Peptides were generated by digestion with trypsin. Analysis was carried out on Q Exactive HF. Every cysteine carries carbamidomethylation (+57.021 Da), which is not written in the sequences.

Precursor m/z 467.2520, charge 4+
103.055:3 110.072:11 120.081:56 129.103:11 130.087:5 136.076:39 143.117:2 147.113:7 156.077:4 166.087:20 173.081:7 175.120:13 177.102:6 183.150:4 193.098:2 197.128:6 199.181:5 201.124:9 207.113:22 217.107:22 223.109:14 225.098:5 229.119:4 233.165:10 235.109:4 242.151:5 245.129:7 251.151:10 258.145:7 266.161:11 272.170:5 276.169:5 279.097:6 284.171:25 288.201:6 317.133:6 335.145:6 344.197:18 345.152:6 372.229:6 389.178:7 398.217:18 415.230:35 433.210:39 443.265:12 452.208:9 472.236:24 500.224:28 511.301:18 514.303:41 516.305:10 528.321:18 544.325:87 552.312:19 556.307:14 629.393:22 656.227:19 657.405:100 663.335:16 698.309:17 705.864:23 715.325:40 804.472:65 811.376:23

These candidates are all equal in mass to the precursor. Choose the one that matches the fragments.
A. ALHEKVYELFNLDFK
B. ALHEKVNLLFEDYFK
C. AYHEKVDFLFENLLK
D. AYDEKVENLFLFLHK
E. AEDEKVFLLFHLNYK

Best fit: D
In terms of matched b and y ions, the counts are 1 for A, 1 for B, 2 for C, 7 for D and 1 for E.

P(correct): 99%
Identified fragments: immonium H = 110.072; immonium F = 120.081; y1-H2O = 129.103; y1-NH3 = 130.087; immonium Y = 136.076; y1 = 147.113; a2 = 207.113; b2 = 235.109; y2-H2O = 266.161; y2 = 284.171; internal FLH = 398.217; internal DEKV = 472.236; internal LFLH = 511.301; y8++ = 516.305; y4 = 544.325; y5 = 657.405; y6 = 804.472